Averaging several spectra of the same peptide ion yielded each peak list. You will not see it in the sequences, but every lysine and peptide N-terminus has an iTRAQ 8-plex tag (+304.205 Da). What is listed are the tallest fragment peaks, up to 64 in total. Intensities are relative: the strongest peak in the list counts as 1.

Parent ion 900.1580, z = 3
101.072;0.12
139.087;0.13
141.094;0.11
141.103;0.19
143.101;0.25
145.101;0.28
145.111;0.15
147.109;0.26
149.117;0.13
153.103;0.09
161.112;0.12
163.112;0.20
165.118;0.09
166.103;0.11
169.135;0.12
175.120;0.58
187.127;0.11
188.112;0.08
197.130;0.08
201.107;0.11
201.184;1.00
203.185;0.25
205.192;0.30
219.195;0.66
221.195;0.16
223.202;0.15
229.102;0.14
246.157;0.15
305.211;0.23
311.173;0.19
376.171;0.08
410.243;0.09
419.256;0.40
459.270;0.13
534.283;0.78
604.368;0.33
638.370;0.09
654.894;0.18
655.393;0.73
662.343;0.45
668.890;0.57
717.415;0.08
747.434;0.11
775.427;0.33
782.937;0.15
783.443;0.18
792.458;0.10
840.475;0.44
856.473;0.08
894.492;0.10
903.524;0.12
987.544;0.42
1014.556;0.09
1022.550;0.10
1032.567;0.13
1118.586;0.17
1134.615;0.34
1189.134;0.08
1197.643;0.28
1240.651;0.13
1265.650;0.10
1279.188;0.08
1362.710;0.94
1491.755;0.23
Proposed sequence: NDQLKEPMFFGQPVNVAR
Estimated confidence: high
Modified residues: only the fixed ones
Elemental formula: C107[13C]14H192N32[15N]2O33S
Calculated monoisotopic mass: 2697.4522 Da
Source protein: Ribonucleoside-diphosphate reductase 1 subunit beta (nrdB, P69924)
Location: 11-28
Organism: Escherichia coli
Order not fixed by the main ion series: P13-V14, N15-V16
Fragment ions:
101.072 → Imm-Q
169.135 → int PV-CO
175.120 → y1
197.130 → int PV
201.107 → int PM-CO
229.102 → int PM
246.157 → y2
305.211 → whole tag
311.173 → int PVN
376.171 → int PMF
410.243 → int PVNV
419.256 → b1
459.270 → y4
534.283 → b2
604.368 → b5++
638.370 → y6-NH3
655.393 → y6
662.343 → b3
668.890 → b6++
717.415 → b7++
747.434 → a4
775.427 → b4
782.937 → b8++
783.443 → y7
840.475 → y8
856.473 → b9++
894.492 → precursor-NH3+++
987.544 → y9
1022.550 → b12++
1134.615 → y10
1265.650 → y11
1362.710 → y12
1491.755 → y13

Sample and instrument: Sample origin: Escherichia coli. Method used for fragmentation: HCD.